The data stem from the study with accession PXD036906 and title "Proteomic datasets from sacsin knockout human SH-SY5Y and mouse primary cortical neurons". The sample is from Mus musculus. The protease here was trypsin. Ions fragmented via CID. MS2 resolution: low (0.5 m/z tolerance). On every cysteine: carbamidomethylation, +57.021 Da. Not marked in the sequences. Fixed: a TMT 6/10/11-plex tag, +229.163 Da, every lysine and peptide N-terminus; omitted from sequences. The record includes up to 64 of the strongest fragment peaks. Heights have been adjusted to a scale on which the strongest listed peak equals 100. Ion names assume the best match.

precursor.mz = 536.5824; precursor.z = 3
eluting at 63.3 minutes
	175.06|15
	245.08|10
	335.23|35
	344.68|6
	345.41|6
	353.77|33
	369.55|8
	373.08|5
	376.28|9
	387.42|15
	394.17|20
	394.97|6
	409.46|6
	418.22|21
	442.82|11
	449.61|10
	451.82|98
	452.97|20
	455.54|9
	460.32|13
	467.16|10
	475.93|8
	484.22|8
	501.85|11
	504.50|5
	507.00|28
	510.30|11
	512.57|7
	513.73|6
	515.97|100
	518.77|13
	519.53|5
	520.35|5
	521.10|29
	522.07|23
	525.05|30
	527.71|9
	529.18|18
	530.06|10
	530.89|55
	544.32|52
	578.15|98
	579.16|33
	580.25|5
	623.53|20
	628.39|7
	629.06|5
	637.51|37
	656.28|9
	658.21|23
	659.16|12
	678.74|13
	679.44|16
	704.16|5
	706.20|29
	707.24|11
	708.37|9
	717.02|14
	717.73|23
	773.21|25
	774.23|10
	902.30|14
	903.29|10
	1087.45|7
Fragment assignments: 515.97 [b7^2+], 451.82 [b6^2+], 578.15 [y4], 544.32 [b8^2+], 637.51 [b9^2+], 335.23 [y2], 579.16 [y4 13C], 353.77 [y5^2+], 521.10 [y3], 706.20 [y5], 773.21 [b5], 717.73 [b10^2+], 658.21 [b4], 418.22 [y6^2+], 529.18 [b3], 387.42 [b5^2+], 175.06 [y1], 902.30 [b6], 659.16 [b4 13C], 442.82 [b6-H2O^2+], 707.24 [y5 13C], 774.23 [b5 13C], 903.29 [b6 13C], 475.93 [y7^2+], 628.39 [b9-H2O^2+], 1087.45 [b8], 344.68 [y5-H2O^2+]
Peptide call: LGEEDEQGWCR
Conf.: almost certain, 99%
Calculated mass: 1606.7249 Da; Intensity explained: 63%; Cleavages seen: 8 of 10; From protein: Protein kinase C and casein kinase substrate in neurons protein 1 (Pacsin1, Q61644); Species: Mus musculus; Stretches of unproven order: L1-E3